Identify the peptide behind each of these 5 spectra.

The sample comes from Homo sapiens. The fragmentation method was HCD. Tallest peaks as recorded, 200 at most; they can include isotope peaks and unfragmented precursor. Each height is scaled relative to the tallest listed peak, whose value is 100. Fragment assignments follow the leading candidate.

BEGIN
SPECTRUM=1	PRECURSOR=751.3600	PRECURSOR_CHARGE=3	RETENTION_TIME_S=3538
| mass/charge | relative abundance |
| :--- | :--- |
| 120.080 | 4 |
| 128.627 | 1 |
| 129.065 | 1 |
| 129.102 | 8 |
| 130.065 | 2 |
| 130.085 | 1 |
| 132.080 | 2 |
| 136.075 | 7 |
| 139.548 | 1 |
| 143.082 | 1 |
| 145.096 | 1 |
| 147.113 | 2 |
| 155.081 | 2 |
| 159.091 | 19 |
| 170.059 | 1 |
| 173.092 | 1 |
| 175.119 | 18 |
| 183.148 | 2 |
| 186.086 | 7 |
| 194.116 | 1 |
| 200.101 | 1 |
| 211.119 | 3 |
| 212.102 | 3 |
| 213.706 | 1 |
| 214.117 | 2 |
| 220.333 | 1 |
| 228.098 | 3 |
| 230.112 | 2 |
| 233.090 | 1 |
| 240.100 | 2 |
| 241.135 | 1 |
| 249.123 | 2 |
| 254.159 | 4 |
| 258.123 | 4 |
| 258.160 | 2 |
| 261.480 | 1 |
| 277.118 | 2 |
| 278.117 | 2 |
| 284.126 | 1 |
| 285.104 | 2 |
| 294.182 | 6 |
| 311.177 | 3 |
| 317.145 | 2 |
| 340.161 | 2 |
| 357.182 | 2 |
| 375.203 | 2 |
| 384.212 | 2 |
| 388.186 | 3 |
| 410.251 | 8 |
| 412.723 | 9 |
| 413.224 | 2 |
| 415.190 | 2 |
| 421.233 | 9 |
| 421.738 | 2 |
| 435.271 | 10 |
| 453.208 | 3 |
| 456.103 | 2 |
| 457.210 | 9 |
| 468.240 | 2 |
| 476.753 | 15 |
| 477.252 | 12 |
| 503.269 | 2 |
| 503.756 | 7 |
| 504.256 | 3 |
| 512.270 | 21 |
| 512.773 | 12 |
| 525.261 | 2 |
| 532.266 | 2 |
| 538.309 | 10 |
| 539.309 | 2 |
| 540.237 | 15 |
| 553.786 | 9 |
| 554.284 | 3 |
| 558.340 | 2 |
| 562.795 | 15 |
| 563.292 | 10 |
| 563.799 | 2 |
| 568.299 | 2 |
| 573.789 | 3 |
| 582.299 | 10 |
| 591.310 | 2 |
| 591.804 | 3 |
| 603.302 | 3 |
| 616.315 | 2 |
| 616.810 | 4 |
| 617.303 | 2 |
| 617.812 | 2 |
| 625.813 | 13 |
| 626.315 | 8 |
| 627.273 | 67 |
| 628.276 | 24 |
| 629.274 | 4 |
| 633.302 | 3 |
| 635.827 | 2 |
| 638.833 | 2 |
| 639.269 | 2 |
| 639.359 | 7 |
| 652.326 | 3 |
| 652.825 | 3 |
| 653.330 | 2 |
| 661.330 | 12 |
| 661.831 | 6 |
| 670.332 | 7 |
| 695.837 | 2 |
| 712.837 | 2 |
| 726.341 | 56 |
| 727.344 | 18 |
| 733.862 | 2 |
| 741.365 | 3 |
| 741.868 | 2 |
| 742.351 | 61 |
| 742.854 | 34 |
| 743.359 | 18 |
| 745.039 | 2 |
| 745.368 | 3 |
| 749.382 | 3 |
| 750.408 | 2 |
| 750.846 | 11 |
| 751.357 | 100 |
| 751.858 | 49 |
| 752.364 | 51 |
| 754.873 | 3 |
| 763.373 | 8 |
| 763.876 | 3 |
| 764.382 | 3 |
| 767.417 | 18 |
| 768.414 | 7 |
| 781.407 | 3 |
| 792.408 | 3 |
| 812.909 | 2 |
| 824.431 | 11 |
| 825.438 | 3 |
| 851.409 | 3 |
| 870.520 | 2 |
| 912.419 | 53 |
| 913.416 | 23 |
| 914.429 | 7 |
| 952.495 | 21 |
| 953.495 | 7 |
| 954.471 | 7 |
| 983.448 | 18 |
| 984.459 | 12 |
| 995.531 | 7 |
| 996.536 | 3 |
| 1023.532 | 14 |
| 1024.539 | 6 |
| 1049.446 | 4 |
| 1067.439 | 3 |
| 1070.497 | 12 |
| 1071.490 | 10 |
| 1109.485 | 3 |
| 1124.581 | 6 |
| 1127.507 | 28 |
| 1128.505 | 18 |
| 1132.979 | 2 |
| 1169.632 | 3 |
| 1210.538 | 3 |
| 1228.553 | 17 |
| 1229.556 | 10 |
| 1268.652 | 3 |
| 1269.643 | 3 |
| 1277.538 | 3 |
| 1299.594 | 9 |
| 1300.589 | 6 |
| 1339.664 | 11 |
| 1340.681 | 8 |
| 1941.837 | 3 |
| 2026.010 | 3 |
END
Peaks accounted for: 175.119 y1; 453.208 y3; 540.237 y4; 627.273 y5; 726.341 y6; 912.419 y7; 983.448 y8; 1070.497 y9; 1127.507 y10; 1228.553 y11; 1299.594 y12; 254.159 b2; 311.177 b3; 410.251 b4; 538.309 b5; 639.359 b6; 767.417 b7; 384.212 b7 2+; 824.431 b8; 412.723 b8 2+; 952.495 b9; 476.753 b9 2+; 1023.532 b10; 512.270 b10 2+; 1124.581 b11; 562.795 b11 2+; 591.310 b12 2+; 1268.652 b13; 1339.664 b14; 670.332 b14 2+; 763.373 b15 2+; 812.909 b16 2+; 1109.485 y10-H2O; 1210.538 y11-H2O; 375.203 b7-H2O 2+; 468.240 b9-NH3 2+; 503.269 b10-H2O 2+; 503.756 b10-NH3 2+; 553.786 b11-H2O 2+; 582.299 b12-H2O 2+; 625.813 b13-H2O 2+; 661.330 b14-H2O 2+; 754.873 b15-NH3 2+; 995.531 a10; 745.039 parent-H2O 3+; 145.096 int(AT-CO); 155.081 int(PG); 173.092 int(AT); 186.086 int(QG); 200.101 int(QA); 212.102 int(QT-H2O); 230.112 int(QT); 258.123 int(AW); 317.145 int(ATGS); 415.190 int(QTQG); 136.075 Imm-Y; 159.091 Imm-W; 413.224 b8 2+ isotope; 477.252 b9 2+ isotope; 504.256 b10-NH3 2+ isotope; 512.773 b10 2+ isotope; 539.309 b5 isotope; 554.284 b11-H2O 2+ isotope; 563.292 b11 2+ isotope; 563.799 b11 2+ 2nd isotope; 626.315 b13-H2O 2+ isotope; 628.276 y5 isotope; 629.274 y5 2nd isotope; 661.831 b14-H2O 2+ isotope; 727.344 y6 isotope; 745.368 parent-H2O 3+ isotope; 763.876 b15 2+ isotope; 764.382 b15 2+ 2nd isotope; 768.414 b7 isotope; 825.438 b8 isotope; 913.416 y7 isotope; 953.495 b9 isotope; 984.459 y8 isotope; 996.536 a10 isotope; 1024.539 b10 isotope; 1128.505 y10 isotope; 1229.556 y11 isotope; 1300.589 y12 isotope
Suggested sequence: RPGVQTQGQATGSAWVSSYDR isolated at M+1, probability 0.90

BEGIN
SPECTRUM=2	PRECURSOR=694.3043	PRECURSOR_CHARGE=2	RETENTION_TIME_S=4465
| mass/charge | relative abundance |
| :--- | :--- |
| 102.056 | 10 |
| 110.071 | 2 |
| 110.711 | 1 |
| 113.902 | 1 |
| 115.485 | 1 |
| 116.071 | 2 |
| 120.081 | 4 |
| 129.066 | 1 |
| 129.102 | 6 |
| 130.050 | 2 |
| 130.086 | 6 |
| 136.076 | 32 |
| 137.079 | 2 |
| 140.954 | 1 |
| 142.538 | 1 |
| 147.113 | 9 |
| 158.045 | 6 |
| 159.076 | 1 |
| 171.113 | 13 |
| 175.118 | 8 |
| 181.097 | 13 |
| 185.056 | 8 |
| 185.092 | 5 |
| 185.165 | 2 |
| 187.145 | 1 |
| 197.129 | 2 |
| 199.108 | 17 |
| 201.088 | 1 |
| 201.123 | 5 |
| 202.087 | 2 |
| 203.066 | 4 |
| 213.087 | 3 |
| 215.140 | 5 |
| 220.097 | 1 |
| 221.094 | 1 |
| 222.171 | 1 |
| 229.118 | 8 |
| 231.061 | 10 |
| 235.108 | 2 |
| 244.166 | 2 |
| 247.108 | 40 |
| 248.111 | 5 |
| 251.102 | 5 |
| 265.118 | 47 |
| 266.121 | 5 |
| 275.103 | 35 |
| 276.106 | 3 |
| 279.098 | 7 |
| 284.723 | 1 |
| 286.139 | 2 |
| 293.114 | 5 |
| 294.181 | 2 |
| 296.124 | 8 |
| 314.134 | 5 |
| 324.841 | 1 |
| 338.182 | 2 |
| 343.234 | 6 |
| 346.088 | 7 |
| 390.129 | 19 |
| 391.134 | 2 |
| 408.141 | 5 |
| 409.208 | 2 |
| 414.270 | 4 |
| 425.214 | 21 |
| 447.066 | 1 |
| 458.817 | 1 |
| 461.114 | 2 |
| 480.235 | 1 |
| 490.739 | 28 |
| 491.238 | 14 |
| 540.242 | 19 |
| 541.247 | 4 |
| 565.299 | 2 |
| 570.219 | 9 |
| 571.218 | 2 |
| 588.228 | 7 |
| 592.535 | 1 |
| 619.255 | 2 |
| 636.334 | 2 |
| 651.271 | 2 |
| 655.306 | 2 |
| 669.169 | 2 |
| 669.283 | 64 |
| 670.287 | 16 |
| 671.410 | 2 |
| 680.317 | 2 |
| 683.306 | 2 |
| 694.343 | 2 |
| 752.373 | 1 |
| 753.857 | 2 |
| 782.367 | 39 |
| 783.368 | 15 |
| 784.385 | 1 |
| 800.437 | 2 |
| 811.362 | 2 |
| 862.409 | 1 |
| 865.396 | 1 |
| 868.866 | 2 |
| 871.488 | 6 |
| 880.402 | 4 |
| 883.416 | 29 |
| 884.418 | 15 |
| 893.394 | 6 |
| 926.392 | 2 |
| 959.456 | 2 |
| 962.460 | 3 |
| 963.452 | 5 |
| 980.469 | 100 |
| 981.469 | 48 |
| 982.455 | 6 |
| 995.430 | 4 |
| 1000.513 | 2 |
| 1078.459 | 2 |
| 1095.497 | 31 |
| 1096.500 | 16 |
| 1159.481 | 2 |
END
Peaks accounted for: 175.118 y1; 338.182 y2; 425.214 y3; 540.242 y4; 669.283 y5; 782.367 y6; 883.416 y7; 980.469 y8; 490.739 y8 2+; 1095.497 y9; 293.114 b2; 408.141 b3; 651.271 y5-H2O; 962.460 y8-H2O; 1078.459 y9-NH3; 275.103 b2-H2O; 390.129 b3-H2O; 588.228 b5-H2O; 102.056 a1; 265.118 a2; 171.113 int(PT-CO); 181.097 int(PT-H2O); 185.056 int(DS-H2O); 185.092 int(DP-CO); 187.145 int(TI-CO); 197.129 int(TI-H2O); 199.108 int(PT); 203.066 int(DS); 213.087 int(DP); 215.140 int(TI); 251.102 int(SY); 279.098 int(YD); 296.124 int(DPT-H2O); 314.134 int(DPT); 136.076 Imm-Y; 137.079 Imm-Y isotope; 266.121 a2 isotope; 276.106 b2-H2O isotope; 391.134 b3-H2O isotope; 491.238 y8 2+ isotope; 541.247 y4 isotope; 670.287 y5 isotope; 783.368 y6 isotope; 884.418 y7 isotope; 981.469 y8 isotope; 1096.500 y9 isotope
Suggested sequence: EYDPTIEDSYR, probability 0.99

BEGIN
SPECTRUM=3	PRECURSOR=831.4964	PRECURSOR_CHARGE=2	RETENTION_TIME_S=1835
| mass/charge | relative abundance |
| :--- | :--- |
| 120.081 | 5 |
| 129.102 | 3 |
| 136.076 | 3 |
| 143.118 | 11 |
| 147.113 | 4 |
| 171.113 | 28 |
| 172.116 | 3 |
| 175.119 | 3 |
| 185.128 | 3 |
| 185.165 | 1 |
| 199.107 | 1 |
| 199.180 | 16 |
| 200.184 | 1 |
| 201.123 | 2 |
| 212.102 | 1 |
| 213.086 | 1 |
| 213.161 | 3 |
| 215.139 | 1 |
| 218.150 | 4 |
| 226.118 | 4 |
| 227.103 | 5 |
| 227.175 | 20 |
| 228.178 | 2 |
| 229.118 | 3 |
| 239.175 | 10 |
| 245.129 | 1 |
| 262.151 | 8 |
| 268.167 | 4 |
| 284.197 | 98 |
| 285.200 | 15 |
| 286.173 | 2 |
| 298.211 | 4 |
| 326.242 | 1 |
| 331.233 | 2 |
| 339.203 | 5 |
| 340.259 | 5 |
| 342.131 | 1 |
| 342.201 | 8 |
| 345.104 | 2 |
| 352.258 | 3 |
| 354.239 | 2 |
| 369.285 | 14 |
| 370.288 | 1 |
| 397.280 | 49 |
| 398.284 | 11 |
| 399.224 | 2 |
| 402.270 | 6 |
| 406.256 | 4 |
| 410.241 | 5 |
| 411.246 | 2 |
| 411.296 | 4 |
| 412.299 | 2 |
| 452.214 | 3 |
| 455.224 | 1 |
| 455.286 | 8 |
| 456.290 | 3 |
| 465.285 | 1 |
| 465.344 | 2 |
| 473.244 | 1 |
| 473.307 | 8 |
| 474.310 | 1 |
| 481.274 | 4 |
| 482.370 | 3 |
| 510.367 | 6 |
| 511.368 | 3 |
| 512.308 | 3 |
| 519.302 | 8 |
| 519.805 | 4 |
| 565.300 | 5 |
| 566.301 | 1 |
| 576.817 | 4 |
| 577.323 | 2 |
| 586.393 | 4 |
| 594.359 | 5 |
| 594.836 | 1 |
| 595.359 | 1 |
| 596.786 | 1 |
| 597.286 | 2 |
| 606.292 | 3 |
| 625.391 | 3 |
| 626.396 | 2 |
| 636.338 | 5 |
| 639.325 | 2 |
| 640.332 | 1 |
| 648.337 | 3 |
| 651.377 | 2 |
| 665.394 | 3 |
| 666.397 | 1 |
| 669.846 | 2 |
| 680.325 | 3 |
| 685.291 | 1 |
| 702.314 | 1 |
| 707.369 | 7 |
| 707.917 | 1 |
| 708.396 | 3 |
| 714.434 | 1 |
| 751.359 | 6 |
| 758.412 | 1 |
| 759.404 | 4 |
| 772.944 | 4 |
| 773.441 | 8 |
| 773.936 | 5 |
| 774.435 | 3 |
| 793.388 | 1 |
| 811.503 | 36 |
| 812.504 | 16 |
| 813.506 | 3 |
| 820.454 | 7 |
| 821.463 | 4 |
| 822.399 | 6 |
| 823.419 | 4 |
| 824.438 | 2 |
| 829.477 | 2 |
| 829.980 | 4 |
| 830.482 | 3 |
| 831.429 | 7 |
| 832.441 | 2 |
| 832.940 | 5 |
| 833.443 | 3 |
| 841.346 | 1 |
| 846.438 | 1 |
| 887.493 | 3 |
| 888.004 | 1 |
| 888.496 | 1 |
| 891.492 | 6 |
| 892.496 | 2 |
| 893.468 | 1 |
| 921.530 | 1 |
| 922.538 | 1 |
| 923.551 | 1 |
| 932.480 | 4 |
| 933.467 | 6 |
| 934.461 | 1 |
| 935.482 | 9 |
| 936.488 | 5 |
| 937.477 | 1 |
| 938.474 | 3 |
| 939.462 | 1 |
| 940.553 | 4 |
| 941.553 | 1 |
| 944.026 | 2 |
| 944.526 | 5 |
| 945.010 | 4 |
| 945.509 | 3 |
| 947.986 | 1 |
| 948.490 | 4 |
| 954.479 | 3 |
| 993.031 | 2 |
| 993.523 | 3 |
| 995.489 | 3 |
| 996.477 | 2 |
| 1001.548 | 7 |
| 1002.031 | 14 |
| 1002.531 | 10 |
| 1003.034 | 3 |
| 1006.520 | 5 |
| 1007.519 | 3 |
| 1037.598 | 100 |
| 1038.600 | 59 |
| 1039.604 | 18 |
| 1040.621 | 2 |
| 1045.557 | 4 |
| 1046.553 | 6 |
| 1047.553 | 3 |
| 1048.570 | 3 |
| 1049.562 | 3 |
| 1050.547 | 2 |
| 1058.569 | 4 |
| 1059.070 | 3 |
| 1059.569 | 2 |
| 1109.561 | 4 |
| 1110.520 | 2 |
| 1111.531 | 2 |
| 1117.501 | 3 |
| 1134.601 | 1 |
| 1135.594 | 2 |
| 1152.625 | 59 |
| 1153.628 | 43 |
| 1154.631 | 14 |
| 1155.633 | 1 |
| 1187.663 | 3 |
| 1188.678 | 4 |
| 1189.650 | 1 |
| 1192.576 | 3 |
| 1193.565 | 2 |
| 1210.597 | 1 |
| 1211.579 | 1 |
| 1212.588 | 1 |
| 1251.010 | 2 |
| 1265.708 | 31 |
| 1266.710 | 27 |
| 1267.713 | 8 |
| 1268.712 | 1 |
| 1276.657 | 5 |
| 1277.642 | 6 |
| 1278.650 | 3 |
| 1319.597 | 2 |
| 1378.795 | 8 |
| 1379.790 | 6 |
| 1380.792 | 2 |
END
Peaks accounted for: 147.113 y1; 218.150 y2; 331.233 y3; 402.270 y4; 473.307 y5; 586.393 y6; 811.503 y8; 406.256 y8 2+; 940.553 y9; 1037.598 y10; 519.302 y10 2+; 1152.625 y11; 576.817 y11 2+; 1265.708 y12; 1378.795 y13; 171.113 b2; 284.197 b3; 397.280 b4; 510.367 b5; 625.391 b6; 129.102 y1-H2O; 201.123 y2-NH3; 922.538 y9-H2O; 1135.594 y11-NH3; 143.118 a2; 369.285 a4; 482.370 a5; 185.128 int(IA); 185.165 int(VL-CO); 199.107 int(PE-CO); 199.180 int(LL-CO); 213.086 int(DP); 213.161 int(VL); 226.118 int(PQ); 227.103 int(PE); 227.175 int(LL); 229.118 int(ID); 326.242 int(VLL); 339.203 int(PQI); 340.259 int(LLI); 342.131 int(DPE); 342.201 int(LID); 410.241 int(PQIA); 452.214 int(PEPQ); 455.286 int(LLID); 481.274 int(PQIAA); 565.300 int(PEPQI); 594.359 int(PQIAAL); 636.338 int(PEPQIA); 172.116 b2 isotope; 200.184 int(LL-CO) isotope; 228.178 int(LL) isotope; 285.200 b3 isotope; 370.288 a4 isotope; 398.284 b4 isotope; 411.246 int(PQIA) isotope; 456.290 int(LLID) isotope; 474.310 y5 isotope; 511.368 b5 isotope; 519.805 y10 2+ isotope; 566.301 int(PEPQI) isotope; 577.323 y11 2+ isotope; 595.359 int(PQIAAL) isotope; 626.396 b6 isotope; 812.504 y8 isotope; 813.506 y8 2nd isotope; 941.553 y9 isotope; 1038.600 y10 isotope; 1039.604 y10 2nd isotope; 1153.628 y11 isotope; 1154.631 y11 2nd isotope; 1155.633 y11 3rd isotope; 1266.710 y12 isotope; 1267.713 y12 2nd isotope; 1268.712 y12 3rd isotope; 1379.790 y13 isotope; 1380.792 y13 2nd isotope
Suggested sequence: AVLLIDPEPQIAALAK, probability 0.99

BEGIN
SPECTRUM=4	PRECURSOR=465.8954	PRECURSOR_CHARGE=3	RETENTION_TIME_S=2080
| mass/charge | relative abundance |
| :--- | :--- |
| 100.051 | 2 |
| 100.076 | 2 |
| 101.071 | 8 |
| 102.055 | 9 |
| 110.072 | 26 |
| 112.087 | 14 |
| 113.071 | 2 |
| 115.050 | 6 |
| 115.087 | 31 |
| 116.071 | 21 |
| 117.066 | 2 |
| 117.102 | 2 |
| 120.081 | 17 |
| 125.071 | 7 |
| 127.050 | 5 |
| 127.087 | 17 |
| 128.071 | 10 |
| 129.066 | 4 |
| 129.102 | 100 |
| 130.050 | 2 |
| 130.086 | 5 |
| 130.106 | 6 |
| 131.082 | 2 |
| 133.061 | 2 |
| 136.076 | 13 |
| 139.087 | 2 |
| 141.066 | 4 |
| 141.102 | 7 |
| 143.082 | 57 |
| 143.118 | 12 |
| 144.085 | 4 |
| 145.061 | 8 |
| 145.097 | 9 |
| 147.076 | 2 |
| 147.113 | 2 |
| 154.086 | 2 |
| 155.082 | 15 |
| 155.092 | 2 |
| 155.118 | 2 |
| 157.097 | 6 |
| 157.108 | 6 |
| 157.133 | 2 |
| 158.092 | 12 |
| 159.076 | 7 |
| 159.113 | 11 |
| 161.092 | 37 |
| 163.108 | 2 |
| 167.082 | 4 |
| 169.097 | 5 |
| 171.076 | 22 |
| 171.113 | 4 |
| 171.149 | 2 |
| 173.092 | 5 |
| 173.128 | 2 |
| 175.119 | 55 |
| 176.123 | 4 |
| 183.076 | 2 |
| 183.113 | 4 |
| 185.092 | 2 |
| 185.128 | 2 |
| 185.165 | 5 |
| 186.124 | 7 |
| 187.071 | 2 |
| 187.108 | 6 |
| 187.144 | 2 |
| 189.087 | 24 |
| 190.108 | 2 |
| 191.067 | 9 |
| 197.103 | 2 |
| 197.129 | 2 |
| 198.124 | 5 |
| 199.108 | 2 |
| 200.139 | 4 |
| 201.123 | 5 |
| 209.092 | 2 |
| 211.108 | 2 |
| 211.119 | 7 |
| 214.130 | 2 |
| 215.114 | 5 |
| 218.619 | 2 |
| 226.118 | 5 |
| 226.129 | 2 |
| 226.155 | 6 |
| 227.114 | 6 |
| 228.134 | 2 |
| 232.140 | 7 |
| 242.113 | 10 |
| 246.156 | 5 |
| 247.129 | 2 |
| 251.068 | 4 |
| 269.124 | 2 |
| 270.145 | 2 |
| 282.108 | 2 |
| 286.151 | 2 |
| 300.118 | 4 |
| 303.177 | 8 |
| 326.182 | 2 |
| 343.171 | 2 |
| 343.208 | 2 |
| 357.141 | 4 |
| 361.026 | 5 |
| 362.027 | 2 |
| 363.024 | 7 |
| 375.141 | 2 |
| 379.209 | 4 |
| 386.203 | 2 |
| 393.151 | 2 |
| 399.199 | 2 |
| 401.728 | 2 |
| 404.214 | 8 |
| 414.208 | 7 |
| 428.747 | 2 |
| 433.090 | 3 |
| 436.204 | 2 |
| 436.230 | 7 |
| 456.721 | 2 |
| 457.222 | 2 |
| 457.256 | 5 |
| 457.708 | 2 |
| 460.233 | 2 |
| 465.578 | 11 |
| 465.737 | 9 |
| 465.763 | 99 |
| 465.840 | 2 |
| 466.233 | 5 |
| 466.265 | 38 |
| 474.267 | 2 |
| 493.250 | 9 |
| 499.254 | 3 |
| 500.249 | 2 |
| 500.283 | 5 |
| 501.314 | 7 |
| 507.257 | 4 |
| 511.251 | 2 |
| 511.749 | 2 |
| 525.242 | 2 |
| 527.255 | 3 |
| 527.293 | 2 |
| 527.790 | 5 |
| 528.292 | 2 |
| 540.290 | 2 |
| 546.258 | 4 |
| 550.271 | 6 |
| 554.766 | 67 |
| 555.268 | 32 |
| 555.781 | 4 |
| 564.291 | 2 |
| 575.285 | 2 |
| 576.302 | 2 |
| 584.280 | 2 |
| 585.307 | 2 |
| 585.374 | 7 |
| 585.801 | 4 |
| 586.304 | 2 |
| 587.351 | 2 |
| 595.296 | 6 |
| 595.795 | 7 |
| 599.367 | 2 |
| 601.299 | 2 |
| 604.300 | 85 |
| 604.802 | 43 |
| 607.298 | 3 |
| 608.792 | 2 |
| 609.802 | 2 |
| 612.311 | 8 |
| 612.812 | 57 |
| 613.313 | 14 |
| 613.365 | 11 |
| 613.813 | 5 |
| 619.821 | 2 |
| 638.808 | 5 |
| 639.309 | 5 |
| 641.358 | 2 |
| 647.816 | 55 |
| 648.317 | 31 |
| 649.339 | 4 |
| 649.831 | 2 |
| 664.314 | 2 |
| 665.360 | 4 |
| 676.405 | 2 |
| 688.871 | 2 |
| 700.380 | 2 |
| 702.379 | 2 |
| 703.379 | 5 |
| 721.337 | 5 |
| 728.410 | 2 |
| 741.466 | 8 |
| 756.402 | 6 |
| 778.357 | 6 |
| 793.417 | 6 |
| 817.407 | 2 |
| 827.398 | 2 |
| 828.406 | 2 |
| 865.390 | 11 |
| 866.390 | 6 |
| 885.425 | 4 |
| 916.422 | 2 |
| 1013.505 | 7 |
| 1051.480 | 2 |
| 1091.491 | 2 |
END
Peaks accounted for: 175.119 y1; 232.140 y2; 379.209 y3; 190.108 y3 2+; 436.230 y4; 218.619 y4 2+; 493.250 y5; 247.129 y5 2+; 550.271 y6; 607.298 y7; 664.314 y8; 721.337 y9; 778.357 y10; 865.390 y11; 511.251 y12 2+; 554.766 y13 2+; 604.300 y14 2+; 647.816 y15 2+; 189.087 b2; 157.108 y1-H2O; 158.092 y1-NH3; 214.130 y2-H2O; 215.114 y2-NH3; 1091.491 y13-NH3; 546.258 y13-NH3 2+; 595.296 y14-H2O 2+; 638.808 y15-H2O 2+; 171.076 b2-H2O; 270.145 b3-H2O; 601.299 b6-NH3; 885.425 b11-H2O; 161.092 a2; 343.208 int(VSR); 112.087 Imm-R-NH3; 120.081 Imm-F; 176.123 y1 isotope; 511.749 y12 2+ isotope; 555.268 y13 2+ isotope; 595.795 y14-H2O 2+ isotope; 604.802 y14 2+ isotope; 639.309 y15-H2O 2+ isotope; 648.317 y15 2+ isotope; 866.390 y11 isotope
Suggested sequence: TSVSRSGGGGGGGFGR, probability 0.99

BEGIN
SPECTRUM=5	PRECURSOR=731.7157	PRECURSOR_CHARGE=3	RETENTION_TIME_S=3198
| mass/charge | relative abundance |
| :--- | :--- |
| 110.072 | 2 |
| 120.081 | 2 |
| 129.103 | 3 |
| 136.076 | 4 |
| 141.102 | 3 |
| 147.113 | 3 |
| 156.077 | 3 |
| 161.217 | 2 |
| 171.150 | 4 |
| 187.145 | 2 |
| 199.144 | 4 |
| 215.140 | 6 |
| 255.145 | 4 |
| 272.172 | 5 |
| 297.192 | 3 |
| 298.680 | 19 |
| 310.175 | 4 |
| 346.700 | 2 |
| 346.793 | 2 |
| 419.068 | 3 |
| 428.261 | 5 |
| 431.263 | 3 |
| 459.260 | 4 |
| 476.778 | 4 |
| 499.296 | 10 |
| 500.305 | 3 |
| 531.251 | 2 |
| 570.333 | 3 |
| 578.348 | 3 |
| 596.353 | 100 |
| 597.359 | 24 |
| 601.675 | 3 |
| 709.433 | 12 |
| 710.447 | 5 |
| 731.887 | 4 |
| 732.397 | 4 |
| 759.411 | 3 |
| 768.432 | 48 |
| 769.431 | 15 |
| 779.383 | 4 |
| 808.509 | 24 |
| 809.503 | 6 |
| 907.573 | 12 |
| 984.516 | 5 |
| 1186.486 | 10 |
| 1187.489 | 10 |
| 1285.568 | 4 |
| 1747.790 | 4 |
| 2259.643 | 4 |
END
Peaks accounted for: 272.172 y2; 428.261 y4; 499.296 y5; 596.353 y6; 298.680 y6 2+; 709.433 y7; 808.509 y8; 907.573 y9; 255.145 y2-NH3; 171.150 int(VV-CO); 199.144 int(VV); 597.359 y6 isotope
Suggested sequence: QLPDC[+57.0215]LKGC[+57.0215]DVVVIPAGVPR, probability 0.90